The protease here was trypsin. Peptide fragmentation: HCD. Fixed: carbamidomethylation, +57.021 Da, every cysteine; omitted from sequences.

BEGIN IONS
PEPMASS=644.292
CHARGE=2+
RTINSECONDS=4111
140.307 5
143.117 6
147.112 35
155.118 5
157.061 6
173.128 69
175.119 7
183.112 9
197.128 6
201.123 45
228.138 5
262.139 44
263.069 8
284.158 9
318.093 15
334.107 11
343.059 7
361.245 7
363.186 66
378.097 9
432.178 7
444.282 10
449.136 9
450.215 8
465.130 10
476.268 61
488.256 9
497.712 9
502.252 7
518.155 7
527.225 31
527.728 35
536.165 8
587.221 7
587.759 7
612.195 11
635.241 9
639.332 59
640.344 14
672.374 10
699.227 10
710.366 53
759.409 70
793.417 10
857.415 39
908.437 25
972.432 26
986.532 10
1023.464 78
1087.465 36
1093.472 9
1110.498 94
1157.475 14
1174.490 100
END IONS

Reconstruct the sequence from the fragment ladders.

Since the precursor at m/z 644.292 has charge 2+, its neutral mass is 1286.569 Da.

y series, read from the C-terminus, starting from water plus a proton (19.018):
y1 147.112: +128.094 = K
y2 262.139: +115.027 = D
y3 363.186: +101.047 = T
y4 476.268: +113.082 = L/I
y5 639.332: +163.064 = Y
y6 710.366: +71.034 = A
y7 857.415: +147.049 = M(+15.99)
y8 972.432: +115.017 = D
y9 1087.465: +115.033 = D
y10 1174.490: +87.025 = S
Remaining mass between the last y ion and MH+: 113.09 = L/I

It matches ISDDM[+15.9949]AYLTDK, which is 1286.570 Da by calculation. Note that the steps do not separate L from I.

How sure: very high, 99%
Peaks accounted for: y1 at 147.112; a2 at 173.128; b2-H2O at 183.112; b2 at 201.123; y2 at 262.139; internal DM[+15.9949] at 263.069; internal SDD at 318.093; internal DM[+15.9949]A at 334.107; y3 at 363.186; internal DDM[+15.9949] at 378.097; internal SDDM[+15.9949] at 465.130; y4 at 476.268; y5 at 639.332; y6 at 710.366; y7 at 857.415; y8-CH4SO at 908.437; y8 at 972.432; y9-CH4SO at 1023.464; y9 at 1087.465; y10-CH4SO at 1110.498; y10-NH3 at 1157.475; y10 at 1174.490